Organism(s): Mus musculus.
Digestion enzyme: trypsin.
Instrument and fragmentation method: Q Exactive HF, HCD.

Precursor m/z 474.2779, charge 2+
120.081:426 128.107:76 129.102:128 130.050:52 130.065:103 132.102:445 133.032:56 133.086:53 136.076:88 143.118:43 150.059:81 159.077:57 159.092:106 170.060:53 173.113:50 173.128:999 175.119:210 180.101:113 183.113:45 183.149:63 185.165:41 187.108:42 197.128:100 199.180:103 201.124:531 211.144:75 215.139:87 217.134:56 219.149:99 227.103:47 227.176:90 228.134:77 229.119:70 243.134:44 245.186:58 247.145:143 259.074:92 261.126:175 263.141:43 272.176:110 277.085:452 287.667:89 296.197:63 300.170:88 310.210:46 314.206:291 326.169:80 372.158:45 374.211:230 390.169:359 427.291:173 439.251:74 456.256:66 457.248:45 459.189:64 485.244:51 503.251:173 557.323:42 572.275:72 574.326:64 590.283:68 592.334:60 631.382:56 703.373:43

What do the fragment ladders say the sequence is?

The precursor at m/z 474.2779 with charge 2+ has a neutral mass of 946.541 Da.

b series, N-terminal end first, starting from the mass of a proton (1.007):
b2 201.124: +200.117 = tentatively L/I + S, or T + V, order unknown
b3 314.206: +113.082 = L/I
b4 427.291: +113.085 = L/I
b5 574.326: +147.035 = M(+15.99)
b6 703.373: +129.047 = E
From the last b ion to the whole peptide (MH+, less water): 226.16 = a mass that would fit L/I + L/I

That gives <gap 200.117>LLM[+15.9949]E<gap 226.16>; these steps do not settle the rest. Each L may be isoleucine.

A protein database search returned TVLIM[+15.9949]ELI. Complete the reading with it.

200.117 = TV (calculated 200.116)
226.16 = LI (calculated 226.168)
Its calculated mass is 946.541 Da, and the precursor gives 946.541.

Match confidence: high, 99%
Peak annotations:
132.102 → y1 +I
245.186 → y2 +L
201.124 → b2 +TV
314.206 → b3 +L
427.291 → b4 +I
574.326 → b5 +M[+15.9949]
703.373 → b6 +E
227.176 → y2-H2O
503.251 → y4-H2O
183.113 → b2-H2O
296.197 → b3-H2O
173.128 → a2
372.158 → internal IM[+15.9949]E-H2O
374.211 → internal LIM[+15.9949]
390.169 → internal IM[+15.9949]E